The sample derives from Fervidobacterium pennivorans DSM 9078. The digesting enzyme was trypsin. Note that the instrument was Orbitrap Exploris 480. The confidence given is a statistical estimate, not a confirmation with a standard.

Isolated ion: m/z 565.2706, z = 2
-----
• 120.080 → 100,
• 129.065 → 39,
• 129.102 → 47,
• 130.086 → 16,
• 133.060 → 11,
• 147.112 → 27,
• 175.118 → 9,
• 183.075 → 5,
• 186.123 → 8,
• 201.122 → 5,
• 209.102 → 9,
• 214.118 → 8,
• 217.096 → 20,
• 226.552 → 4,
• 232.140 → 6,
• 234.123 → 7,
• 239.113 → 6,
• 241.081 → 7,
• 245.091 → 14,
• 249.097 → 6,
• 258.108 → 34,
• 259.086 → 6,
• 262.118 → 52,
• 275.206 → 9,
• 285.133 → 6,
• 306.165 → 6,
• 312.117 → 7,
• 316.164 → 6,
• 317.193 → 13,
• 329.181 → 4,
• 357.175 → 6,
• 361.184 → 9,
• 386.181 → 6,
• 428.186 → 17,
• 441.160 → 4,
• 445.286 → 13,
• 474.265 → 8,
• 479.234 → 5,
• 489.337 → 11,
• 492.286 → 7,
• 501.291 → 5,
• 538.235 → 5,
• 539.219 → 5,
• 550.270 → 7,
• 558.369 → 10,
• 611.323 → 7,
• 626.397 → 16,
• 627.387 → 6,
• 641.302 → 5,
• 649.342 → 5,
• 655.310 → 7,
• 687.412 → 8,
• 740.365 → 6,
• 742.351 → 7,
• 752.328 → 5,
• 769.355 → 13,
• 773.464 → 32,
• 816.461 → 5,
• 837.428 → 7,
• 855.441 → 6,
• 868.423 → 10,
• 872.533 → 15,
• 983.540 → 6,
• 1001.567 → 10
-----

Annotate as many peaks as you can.
133.06 is y1 +N | 428.19 is y4 +HAS | 655.31 is y6 +VQ | 769.36 is y7 +N | 868.42 is y8 +V | 262.12 is b2 +FN | 361.18 is b3 +V | 538.24 is y5-H2O | 539.22 is y5-NH3 | 752.33 is y7-NH3 | 245.09 is b2-NH3 | 234.12 is a2 | 479.23 is internal-NVQH | 120.08 is F immonium

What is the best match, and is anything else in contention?
  FNVNVQHASN | 0.99

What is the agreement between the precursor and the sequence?
The m/z calculates to 565.2729, so the error is -4.0 ppm.